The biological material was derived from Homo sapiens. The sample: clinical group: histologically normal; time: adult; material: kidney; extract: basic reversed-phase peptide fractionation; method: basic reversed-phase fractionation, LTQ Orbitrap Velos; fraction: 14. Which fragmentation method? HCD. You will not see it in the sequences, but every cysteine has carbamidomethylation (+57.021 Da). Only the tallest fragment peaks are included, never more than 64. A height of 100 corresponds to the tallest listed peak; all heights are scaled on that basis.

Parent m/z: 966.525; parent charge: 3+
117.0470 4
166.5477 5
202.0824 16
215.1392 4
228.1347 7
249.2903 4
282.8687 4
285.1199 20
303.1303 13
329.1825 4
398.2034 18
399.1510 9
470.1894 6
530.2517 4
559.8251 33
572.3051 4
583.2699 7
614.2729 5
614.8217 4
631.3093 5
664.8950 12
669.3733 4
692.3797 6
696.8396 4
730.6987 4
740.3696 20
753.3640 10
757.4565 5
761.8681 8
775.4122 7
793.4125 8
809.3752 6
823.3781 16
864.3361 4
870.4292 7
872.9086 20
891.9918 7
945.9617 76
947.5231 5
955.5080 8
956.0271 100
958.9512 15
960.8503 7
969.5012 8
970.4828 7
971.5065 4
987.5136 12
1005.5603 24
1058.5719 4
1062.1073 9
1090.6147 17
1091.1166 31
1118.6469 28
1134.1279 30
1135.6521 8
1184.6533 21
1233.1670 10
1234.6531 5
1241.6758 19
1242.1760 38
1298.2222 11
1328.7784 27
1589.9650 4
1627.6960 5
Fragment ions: 1118.65 y11, 559.83 y11(2+), 1328.78 y13 +PI, 664.90 y13(2+), 956.03 y19(2+), 1005.56 y20(2+) +V, 1062.11 y21(2+) +L, 1090.61 y22(2+) +G, 1134.13 y23(2+) +S, 1184.65 y24(2+) +T, 1241.68 y25(2+) +N, 1298.22 y26(2+) +L, 202.08 b2 +NS, 303.13 b3 +T, 631.31 b6 +LNT, 987.51 b10, 215.14 y4-NH3(2+), 1233.17 y25-NH3(2+), 285.12 b3-H2O, 398.20 b4-H2O, 614.27 b6-NH3, 870.43 b9-H2O, 969.50 b10-H2O, 970.48 b10-NH3, 960.85 precursor-NH3(3+), 228.13 LN internal, 329.18 TLN internal, 399.15 PEGD internal, 470.19 PEGDA internal, 583.27 PEGDAL internal, 1091.12 y22(2+) isotope, 1242.18 y25(2+) isotope
Sequence: NSTLNTSGLVPEGDALPIPGAHRPGVVTK 0.90
Mods: none | Chemical formula: C126H209N37O41 | Calculated mass: 2896.5407 Da | Share of listed intensity explained: 66% | Organism: Homo sapiens | Measured neutral mass: 2896.553 Da | Residues the ladder does not order: N1-S2, P11-L16, P17-I18, P19-K29